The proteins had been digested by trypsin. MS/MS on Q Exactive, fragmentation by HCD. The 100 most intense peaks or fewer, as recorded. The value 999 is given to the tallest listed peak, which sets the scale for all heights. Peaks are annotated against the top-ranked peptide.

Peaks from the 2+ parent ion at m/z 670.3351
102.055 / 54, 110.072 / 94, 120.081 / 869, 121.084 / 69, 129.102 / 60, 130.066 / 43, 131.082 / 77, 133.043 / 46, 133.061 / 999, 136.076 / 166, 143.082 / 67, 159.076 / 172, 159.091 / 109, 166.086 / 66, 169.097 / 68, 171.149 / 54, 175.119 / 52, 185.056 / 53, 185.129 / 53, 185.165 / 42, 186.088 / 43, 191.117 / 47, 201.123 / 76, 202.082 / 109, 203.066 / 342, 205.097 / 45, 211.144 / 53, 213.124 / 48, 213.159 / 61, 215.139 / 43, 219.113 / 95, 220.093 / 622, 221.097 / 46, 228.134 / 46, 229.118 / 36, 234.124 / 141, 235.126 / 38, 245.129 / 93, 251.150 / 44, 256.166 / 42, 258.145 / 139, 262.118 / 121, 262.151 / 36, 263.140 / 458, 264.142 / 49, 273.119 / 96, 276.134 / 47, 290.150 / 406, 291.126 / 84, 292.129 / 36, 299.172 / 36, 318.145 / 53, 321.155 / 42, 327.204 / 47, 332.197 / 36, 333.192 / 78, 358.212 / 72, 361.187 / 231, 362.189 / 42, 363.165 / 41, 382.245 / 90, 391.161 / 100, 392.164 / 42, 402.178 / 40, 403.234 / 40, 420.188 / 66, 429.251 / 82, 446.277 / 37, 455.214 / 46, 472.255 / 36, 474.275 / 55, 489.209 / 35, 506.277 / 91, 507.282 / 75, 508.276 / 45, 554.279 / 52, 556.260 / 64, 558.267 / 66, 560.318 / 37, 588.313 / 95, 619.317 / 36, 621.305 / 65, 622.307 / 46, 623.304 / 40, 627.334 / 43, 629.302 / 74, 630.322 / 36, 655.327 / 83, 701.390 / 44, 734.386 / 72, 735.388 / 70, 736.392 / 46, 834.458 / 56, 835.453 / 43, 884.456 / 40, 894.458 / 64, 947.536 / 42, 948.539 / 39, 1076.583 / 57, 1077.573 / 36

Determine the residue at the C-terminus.
Asparagine, i.e. N.

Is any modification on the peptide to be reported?
No, none.

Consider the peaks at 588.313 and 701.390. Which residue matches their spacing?
The distance between the peaks is 113.077, which fits the residue mass of leucine or isoleucine (L/I), 113.084.

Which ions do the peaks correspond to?
133.061 [y1]; 120.081 [F immonium]; 220.093 [y2]; 290.150 [b3]; 203.066 [y2-NH3]; 361.187 [b4]; 159.076 [int AS]; 258.145 [int LGS]; 202.082 [y2-H2O]; 273.119 [y3-H2O]; 219.113 [int AF]; 588.313 [b7]; 291.126 [y3]; 333.192 [a4]; 131.082 [int AS-CO]; 121.084 [F immonium 13C]; 143.082 [b2]; 420.188 [y4-H2O]; 474.275 [b5]; 185.129 [int AL]; 191.117 [int AF-CO]; 276.134 [int GFA]; 221.097 [y2 13C]; 228.134 [int LGG]; 205.097 [int GF]; 701.390 [b8]; 362.189 [b4 13C]; 363.165 [int SGFA]; 884.456 [b11-H2O]; 403.234 [int AFAL]; 446.277 [a5]; 560.318 [a7]; 332.197 [int FAL]; 299.172 [int ALGG]; 292.129 [int SGF]

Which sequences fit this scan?
1. AAFALGGLGSGFASN (confidence 99%)

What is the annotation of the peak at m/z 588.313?
m/z 588.313, ion b7, the first 7 residues (AAFALGG), charge 1+.

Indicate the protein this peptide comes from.
Multifunctional protein CAD (CAD, P27708), residues 556 to 570.